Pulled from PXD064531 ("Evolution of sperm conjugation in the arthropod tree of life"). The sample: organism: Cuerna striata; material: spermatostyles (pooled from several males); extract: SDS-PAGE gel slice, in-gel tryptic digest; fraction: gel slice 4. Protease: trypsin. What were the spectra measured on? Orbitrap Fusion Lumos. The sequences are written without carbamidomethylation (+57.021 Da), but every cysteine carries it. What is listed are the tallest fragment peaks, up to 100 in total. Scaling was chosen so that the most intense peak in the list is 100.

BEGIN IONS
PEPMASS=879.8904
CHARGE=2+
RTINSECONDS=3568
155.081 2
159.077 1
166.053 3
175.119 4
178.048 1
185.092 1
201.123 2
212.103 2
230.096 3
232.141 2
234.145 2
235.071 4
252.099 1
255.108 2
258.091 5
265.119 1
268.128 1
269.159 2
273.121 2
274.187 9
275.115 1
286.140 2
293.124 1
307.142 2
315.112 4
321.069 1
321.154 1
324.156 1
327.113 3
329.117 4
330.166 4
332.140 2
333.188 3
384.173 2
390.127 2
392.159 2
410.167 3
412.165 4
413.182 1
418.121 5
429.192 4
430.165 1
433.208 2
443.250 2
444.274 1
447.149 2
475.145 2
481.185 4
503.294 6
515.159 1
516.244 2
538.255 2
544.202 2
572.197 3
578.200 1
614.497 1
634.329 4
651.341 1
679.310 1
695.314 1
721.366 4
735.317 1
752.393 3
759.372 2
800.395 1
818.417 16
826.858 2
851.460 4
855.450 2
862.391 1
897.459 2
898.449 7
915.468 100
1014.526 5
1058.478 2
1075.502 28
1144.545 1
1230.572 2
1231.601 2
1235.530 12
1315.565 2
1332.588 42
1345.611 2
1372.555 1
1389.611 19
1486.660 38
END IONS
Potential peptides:
  ASNPGPCCPPSMGLTGR (prob. 99%)
Explained intensity: 76%
Bond coverage: 14 of 16
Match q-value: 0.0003
Observed mass: 1757.766 Da
Peptide ends: one end was not made by the enzyme
Order taken from the database: A1-S2, G13-L14
Peak labels: y1 +R (175.12); y2 +G (232.14); y3 +T (333.19); y5 +GL (503.29); y6 +M (634.33); y7 +S (721.37); y8 +P (818.42); y9 +P (915.47); y10 +C (1075.50); y10++ (538.26); y11 +C (1235.53); y12 +P (1332.59); y13 +G (1389.61); y13++ (695.31); y14 +P (1486.66); b2 +AS (159.08); b3 +N (273.12); y9-H2O (897.46); y9-NH3 (898.45); y10-NH3 (1058.48); y12-NH3 (1315.57); y14-NH3++ (735.32); b3-H2O (255.11); b5-NH3 (410.17); internal PG (155.08); internal PS (185.09); internal NP (212.10); internal PC-CO (230.10); internal PC (258.09); internal GPC (315.11); internal CC (321.07); internal PGPC (412.17); internal PCC (418.12); internal GPCC (475.15); internal PGPCC (572.20)